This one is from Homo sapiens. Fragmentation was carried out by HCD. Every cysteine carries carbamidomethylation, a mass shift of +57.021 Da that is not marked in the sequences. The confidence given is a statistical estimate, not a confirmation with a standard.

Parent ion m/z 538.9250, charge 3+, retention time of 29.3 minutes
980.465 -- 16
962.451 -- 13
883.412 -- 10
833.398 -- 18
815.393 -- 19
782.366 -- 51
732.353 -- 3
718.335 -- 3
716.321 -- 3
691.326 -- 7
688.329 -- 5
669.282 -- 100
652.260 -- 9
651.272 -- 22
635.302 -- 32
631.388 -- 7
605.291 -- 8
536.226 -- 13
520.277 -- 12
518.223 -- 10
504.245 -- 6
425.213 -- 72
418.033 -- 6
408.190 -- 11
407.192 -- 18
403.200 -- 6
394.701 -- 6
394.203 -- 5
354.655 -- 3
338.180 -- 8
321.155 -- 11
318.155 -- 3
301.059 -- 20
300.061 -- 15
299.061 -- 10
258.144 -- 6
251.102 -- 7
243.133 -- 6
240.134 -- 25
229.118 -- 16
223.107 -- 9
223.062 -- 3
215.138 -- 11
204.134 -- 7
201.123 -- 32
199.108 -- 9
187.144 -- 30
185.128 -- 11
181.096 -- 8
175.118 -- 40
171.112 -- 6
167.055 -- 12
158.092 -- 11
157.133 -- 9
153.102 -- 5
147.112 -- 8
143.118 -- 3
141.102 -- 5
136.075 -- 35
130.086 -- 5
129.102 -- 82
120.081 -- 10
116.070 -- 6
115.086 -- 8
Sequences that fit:
1. VEKYDPTIEDSYR (99%)
Modified residues: none
Chemical formula: C71H107N17O26
Calculated monoisotopic mass: 1613.7573 Da
Matched intensity: 70%
Precursor neutral mass: 1613.753 Da
Residues whose order the peaks leave open: V1-E2, K3-Y4, E9-D10
Peak identities:
| m/z | ion |
|---|---|
| 175.118 | y1 +R |
| 338.180 | y2 +Y |
| 425.213 | y3 +S |
| 669.282 | y5 +ED |
| 782.366 | y6 +I |
| 883.412 | y7 +T |
| 980.465 | y8 +P |
| 229.118 | b2 +VE |
| 520.277 | b4 +KY |
| 635.302 | b5 +D |
| 318.155 | b5^2 |
| 732.353 | b6 +P |
| 833.398 | b7 +T |
| 158.092 | y1-NH3 |
| 321.155 | y2-NH3 |
| 408.190 | y3-NH3 |
| 651.272 | y5-H2O |
| 652.260 | y5-NH3 |
| 962.451 | y8-H2O |
| 815.393 | b7-H2O |
| 201.123 | a2 |
| 171.112 | internal-PT-CO |
| 181.096 | internal-PT-H2O |
| 187.144 | internal-TI-CO |
| 199.108 | internal-PT |
| 215.138 | internal-TI |
| 223.107 | internal-SY-CO |
| 240.134 | internal-EK-H2O |
| 243.133 | internal-IE |
| 251.102 | internal-SY |
| 258.144 | internal-EK |
| 407.192 | internal-KYD |
| 504.245 | internal-KYDP |
| 136.075 | Y immonium |